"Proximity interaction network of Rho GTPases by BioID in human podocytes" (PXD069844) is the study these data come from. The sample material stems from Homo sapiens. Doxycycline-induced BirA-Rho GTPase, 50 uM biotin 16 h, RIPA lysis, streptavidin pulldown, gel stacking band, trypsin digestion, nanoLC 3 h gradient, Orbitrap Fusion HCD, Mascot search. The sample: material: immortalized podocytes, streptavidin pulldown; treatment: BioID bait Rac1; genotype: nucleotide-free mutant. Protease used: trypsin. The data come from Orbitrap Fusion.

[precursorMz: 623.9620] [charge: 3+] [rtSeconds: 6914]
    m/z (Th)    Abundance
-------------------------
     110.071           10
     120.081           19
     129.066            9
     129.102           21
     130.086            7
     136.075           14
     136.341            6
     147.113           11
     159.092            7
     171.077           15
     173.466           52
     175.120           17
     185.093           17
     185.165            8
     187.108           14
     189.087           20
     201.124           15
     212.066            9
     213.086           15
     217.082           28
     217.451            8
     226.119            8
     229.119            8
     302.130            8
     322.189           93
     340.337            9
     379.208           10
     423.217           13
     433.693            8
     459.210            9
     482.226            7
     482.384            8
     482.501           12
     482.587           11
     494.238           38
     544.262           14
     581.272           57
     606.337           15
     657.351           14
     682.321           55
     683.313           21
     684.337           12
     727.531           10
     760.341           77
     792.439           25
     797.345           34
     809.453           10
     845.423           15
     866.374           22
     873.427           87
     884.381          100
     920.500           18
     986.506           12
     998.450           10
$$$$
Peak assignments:
ion	m/z
y1	175.120
y2	322.189
y4	494.238
y5	581.272
y6	682.321
y7	797.345
y8	884.381
b2	217.082
b4	459.210
b6	760.341
b7	873.427
b8	986.506
y8-H2O	866.374
y8-H2O^2+	433.693
a2	189.087
a7	845.423
int. IS	201.124
int. DL	229.119
int. DLEK(cm)	544.262
imm F	120.081
Candidate sequences:
#1 TDLEK(cm)DIISDTSGDFR - fair, 70%
Precursor neutral mass: 1868.864 Da